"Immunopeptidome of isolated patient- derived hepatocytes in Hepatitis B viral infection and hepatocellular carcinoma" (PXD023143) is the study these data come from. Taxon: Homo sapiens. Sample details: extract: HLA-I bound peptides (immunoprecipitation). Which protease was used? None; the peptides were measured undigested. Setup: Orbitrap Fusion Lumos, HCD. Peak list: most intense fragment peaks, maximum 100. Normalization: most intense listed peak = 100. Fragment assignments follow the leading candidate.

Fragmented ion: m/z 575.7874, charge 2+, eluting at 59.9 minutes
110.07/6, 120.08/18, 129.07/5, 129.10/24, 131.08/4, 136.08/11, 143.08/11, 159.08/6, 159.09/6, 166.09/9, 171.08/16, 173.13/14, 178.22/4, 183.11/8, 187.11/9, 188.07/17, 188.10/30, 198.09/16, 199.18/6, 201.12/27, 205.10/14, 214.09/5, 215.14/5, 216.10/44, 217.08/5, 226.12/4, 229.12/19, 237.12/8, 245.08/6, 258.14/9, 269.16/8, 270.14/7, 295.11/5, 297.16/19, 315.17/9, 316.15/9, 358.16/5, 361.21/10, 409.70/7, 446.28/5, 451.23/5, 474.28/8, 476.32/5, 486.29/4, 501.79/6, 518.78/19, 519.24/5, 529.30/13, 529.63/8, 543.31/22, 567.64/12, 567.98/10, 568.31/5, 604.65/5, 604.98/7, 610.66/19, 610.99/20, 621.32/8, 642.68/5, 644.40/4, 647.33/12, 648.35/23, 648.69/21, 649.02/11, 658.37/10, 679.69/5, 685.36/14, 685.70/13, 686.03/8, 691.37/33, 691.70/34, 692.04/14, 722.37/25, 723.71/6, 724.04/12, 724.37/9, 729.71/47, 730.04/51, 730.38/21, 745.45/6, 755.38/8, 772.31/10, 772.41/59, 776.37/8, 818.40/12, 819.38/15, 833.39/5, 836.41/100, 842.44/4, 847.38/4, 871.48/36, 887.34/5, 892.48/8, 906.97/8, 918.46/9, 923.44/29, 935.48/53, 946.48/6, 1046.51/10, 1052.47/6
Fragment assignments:
205.10: y1 +W
474.28: y3 +RL
621.32: y4 +M[Oxidation]
722.37: y5 +T
836.41: y6 +N
935.48: y7 +V
216.10: b2 +NT
315.17: b3 +V
833.39: b7
946.48: b8 +L
658.37: y5-CH4SO
772.41: y6-CH4SO
818.40: y6-H2O
819.38: y6-NH3
409.70: y6-H2O^2
871.48: y7-CH4SO
198.09: b2-H2O
297.16: b3-H2O
188.10: a2
519.24: int. NTM[Oxidation]R
159.09: imm(W)
Best hit: NTVNTM[Oxidation]RLW
Match confidence: confident, 99%
PTMs: oxidation on M6
Elemental formula: C49H79N15O15S
Calculated mass: 1149.5601 Da
Matched intensity: 35%
Observed mass: 1149.560 Da
Order taken from the database: N1-T2
Further peaks fit a co-eluting peptide: SAVM[Oxidation]TAVLKDV (2+), giving b2 159.08, b3 258.14, y3 361.21, y6 644.40, y7 745.45, y8 892.48